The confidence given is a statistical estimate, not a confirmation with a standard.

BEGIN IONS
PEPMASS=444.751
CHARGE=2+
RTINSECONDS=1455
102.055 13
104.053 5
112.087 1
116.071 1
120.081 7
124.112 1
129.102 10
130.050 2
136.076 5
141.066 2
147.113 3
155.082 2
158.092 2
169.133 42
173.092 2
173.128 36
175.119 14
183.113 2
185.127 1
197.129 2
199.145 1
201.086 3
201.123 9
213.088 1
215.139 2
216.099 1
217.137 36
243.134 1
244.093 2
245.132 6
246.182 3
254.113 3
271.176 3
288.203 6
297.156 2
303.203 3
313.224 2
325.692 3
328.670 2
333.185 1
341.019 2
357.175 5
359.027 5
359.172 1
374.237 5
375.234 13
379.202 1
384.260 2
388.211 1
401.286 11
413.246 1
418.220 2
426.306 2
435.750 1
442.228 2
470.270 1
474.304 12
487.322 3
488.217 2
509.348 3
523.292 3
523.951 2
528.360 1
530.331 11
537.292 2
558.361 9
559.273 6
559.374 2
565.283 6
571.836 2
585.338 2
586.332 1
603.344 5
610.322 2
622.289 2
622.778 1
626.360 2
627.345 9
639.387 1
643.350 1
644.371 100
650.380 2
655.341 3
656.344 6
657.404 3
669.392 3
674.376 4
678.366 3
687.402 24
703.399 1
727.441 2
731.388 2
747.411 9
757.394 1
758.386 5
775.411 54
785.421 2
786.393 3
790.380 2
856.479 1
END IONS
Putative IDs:
1. LMNELIR, highly likely, 95%
2. IMNELLR, less likely, 5%
The sequence fits with Ile and with Leu.
Modifications: none
Elemental formula: C38H69N11O11S
Monoisotopic mass: 887.4899 Da
Order taken from the database: none
Marked peaks, taking the likeliest candidate: y5 at 644.37; y6 at 775.41; a2 at 217.14; y1 at 175.12; imm E at 102.06; y4 at 530.33; y3 at 401.29; y5-NH3 at 627.35; y2 at 288.20; b2 at 245.13; int(NEL) at 357.18; imm M at 104.05; y6-NH3 at 758.39; y2-NH3 at 271.18; int(NE) at 244.09; y3-NH3 at 384.26; y5-H2O at 626.36; int(EL-CO) at 215.14; y1-NH3 at 158.09; b4 at 488.22; y6-H2O at 757.39; b3 at 359.17; y6-H2O(2+) at 379.20; y6(2+) at 388.21; int(EL) at 243.13; int(NE-CO) at 216.10; imm R-NH3 at 112.09; p-H2O(2+) at 435.75
Further peaks fit a co-eluting peptide: SLEALAGVK, charge 2, m/z 444.26; its peaks: y1 at 147.11; b2 at 201.12; y2 at 246.18; y3 at 303.20; y4 at 374.24; y5 at 487.32; y6 at 558.36; y7 at 687.40

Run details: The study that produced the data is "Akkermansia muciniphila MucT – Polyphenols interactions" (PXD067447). Source species: Akkermansia muciniphila ATCC BAA-835. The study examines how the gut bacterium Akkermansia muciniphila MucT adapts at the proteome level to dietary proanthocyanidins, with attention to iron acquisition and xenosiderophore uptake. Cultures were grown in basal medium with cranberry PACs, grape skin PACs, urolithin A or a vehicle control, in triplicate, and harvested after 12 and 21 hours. The sample: strain: MucT (ATCC BAA-835); material: cells; medium: basal medium; treatment: vehicle control; time: 21 h. Protease for the digest: trypsin. The mass spectrometer used was Orbitrap Exploris 480, with HCD as the fragmentation method.